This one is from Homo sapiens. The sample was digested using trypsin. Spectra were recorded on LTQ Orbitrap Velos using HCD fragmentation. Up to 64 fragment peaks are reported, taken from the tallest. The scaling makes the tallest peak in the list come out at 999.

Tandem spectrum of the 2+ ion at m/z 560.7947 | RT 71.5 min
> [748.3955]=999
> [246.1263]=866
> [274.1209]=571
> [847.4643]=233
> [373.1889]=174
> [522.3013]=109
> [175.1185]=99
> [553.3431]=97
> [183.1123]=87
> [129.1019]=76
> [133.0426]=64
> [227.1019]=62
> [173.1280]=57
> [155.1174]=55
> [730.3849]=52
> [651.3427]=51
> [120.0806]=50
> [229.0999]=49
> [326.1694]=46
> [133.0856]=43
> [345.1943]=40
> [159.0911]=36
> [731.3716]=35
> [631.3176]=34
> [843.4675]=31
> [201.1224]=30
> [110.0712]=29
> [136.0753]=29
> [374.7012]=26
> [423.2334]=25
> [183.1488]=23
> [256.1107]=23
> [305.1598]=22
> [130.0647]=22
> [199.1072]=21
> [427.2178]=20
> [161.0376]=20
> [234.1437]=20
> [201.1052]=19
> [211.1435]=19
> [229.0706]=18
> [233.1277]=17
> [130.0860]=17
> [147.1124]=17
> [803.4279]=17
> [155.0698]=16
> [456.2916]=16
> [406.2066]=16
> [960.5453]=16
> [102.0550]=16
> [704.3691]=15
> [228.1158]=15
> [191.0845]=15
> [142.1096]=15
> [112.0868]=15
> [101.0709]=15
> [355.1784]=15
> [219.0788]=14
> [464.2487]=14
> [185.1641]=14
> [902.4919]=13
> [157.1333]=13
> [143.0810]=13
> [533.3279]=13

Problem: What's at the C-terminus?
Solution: That is arginine (R).

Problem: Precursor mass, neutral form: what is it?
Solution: (m/z − 1.00728) × 2 = 1119.575 Da.

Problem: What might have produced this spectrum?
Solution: C[Carbamidomethyl]LVPEVTFR
Probability: 99%

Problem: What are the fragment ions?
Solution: 102.06 -> E immonium | 112.09 -> R-NH3 immonium | 120.08 -> F immonium | 133.04 -> a1 | 173.13 -> internal VT-CO | 175.12 -> y1 | 183.11 -> internal VT-H2O | 199.11 -> internal PE-CO | 201.12 -> internal VT | 227.10 -> internal PE | 246.13 -> a2 | 256.11 -> b2-H2O | 274.12 -> b2 | 305.16 -> y2-NH3 | 326.17 -> internal VPE | 345.19 -> a3 | 355.18 -> b3-H2O | 373.19 -> b3 | 374.70 -> y6++ | 406.21 -> y3-NH3 | 423.23 -> y3 | 427.22 -> internal PEVT | 522.30 -> y4 | 651.34 -> y5 | 730.38 -> y6-H2O | 731.37 -> y6-NH3 | 748.40 -> y6 | 847.46 -> y7 | 960.55 -> y8